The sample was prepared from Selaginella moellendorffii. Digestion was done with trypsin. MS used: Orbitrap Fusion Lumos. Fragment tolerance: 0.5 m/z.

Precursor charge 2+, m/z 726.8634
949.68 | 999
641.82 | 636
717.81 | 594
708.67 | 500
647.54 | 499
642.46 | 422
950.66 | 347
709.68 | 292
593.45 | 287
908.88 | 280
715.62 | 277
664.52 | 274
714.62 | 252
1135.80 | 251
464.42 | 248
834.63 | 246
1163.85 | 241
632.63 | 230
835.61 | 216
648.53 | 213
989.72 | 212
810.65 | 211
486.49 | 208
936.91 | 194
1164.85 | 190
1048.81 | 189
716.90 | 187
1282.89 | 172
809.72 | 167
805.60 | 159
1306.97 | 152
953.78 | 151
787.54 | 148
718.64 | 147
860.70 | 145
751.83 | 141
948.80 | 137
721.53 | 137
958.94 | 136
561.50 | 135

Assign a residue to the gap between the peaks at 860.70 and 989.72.
The peaks are 129.02 apart, matching glutamate (E) with residue mass 129.04.

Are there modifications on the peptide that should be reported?
Modifications to report: none.

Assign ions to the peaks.
| m/z | ion |
|---|---|
| 464.42 | y3 +WMK |
| 593.45 | y4 +E |
| 664.52 | y5 +A |
| 721.53 | y6 +G |
| 834.63 | y7 +L |
| 949.68 | y8 +D |
| 1048.81 | y9 +V |
| 1135.80 | y10 +S |
| 1282.89 | y11 +F |
| 641.82 | y11++ |
| 860.70 | b9 |
| 989.72 | b10 +E |
| 486.49 | b5-H2O |
| 714.62 | b7-H2O |
| 717.81 | precursor-H2O++ |
| 950.66 | y8 13C |

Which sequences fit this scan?
AVFSVDLGAEWMK (confidence 0.99)

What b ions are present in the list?
b9 and b10.

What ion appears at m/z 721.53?
Ion y6 is the peak at m/z 721.53: the last 6 residues (GAEWMK), charge 1+.